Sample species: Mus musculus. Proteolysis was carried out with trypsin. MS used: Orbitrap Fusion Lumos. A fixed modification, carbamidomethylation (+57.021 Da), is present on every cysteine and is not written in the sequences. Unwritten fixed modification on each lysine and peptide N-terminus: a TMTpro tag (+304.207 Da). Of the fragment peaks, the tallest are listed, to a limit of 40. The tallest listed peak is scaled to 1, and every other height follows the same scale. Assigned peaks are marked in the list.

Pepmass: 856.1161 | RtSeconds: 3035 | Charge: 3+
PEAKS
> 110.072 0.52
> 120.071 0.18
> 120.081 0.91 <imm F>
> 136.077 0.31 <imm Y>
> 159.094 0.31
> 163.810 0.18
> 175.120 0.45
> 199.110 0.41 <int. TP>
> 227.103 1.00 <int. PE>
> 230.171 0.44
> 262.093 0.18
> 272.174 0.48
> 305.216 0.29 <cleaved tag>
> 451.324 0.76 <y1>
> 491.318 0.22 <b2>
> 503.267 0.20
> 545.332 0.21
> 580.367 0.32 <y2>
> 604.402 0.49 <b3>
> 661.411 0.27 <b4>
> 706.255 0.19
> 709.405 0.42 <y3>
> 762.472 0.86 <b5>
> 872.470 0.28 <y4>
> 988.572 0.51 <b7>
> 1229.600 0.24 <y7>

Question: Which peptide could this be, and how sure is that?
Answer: SVIGTPEFMAPEMYEEK 90%

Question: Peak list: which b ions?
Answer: b2, b3, b4, b5 and b7.

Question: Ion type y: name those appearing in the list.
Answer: y1, y2, y3, y4 and y7.

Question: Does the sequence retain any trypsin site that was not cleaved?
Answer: No site was missed.

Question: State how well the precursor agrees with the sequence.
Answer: The calculated value is m/z 856.1070, and the resulting error is +10.6 ppm.